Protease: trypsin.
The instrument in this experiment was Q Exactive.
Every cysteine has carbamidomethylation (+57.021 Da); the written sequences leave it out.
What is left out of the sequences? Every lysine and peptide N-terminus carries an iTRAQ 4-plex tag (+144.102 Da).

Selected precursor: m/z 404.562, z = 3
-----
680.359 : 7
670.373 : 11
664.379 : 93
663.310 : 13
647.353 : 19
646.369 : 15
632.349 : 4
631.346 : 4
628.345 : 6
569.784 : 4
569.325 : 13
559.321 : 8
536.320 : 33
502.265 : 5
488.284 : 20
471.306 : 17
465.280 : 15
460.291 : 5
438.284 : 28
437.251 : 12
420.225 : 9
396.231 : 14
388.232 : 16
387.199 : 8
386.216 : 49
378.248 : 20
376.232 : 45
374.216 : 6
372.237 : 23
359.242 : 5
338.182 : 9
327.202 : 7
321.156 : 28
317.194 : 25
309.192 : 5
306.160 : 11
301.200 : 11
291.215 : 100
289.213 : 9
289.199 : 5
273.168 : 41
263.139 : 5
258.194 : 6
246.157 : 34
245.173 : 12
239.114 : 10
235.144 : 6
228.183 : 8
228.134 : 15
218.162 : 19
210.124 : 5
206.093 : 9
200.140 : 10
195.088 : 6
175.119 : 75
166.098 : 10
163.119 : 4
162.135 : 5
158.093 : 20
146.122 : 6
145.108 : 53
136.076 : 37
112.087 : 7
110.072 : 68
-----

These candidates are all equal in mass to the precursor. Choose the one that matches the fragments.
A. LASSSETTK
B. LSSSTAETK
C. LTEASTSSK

Answer: C
Matches among the b and y ions: 2 for A, 2 for B and 7 for C.

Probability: 0.99
Marked peaks: 291.22 is y1 | 145.11 is intact tag | 488.28 is b3 | 378.25 is y2 | 465.28 is y3 | 559.32 is b4 | 258.19 is b1 | 628.35 is b5-H2O | 359.24 is b2 | 460.29 is a3